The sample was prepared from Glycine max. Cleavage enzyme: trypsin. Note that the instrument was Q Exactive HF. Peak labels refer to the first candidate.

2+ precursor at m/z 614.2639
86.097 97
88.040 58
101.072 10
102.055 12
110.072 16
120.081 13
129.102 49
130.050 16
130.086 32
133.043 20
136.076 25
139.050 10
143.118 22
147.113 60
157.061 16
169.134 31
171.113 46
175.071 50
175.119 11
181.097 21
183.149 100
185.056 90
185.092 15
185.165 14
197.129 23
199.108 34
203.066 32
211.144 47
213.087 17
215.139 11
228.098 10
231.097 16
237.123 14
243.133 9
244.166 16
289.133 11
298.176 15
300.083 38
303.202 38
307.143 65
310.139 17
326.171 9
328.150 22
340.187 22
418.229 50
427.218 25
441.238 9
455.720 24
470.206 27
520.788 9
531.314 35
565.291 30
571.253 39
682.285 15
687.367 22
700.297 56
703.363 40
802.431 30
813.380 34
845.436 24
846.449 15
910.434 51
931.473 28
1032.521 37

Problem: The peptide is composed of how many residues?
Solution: The peptide has 10 residues.

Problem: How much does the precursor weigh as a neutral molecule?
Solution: 1226.513 Da; that is (m/z − 1.00728) times 2.

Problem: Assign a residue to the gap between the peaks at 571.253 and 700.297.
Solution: The match is glutamate (E): gap 129.044, residue mass 129.043.

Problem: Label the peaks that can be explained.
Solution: 147.113 is y1, 307.143 is y2, 470.206 is y3, 571.253 is y4, 700.297 is y5, 813.380 is y6, 910.434 is y7, 455.720 is y7^2+, 203.066 is b2, 129.102 is y1-H2O, 130.086 is y1-NH3, 289.133 is y2-H2O, 682.285 is y5-H2O, 185.056 is b2-H2O, 300.083 is b3-H2O, 88.040 is a1, 175.071 is a2, 183.149 is int PL-CO, 185.092 is int DP-CO, 211.144 is int PL, 213.087 is int DP, 215.139 is int LE-CO, 231.097 is int ET, 243.133 is int LE, 326.171 is int DPL, 340.187 is int PLE, 86.097 is imm L/I, 102.055 is imm E, 133.043 is imm C(cam), 136.076 is imm Y

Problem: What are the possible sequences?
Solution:
* DSDPLETYC[+57.0215]K: 0.99

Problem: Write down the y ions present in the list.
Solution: y1, y2, y3, y4, y5, y6 and y7.

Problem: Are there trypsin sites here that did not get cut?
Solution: The peptide contains none.